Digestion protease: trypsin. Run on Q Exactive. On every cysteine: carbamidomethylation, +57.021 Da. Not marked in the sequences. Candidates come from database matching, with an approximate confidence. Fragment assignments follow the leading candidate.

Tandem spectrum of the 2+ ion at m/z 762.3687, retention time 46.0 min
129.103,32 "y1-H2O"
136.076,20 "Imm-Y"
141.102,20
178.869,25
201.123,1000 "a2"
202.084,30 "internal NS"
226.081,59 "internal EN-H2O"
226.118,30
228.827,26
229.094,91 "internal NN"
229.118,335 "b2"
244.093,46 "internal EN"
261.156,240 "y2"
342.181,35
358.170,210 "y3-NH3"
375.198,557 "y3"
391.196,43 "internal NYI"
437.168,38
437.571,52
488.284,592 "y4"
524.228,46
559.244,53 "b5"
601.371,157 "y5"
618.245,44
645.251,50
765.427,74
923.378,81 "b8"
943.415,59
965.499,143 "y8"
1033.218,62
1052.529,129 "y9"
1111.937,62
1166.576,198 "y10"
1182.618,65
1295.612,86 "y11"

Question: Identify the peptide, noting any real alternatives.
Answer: DIENSSNYIINNK 99%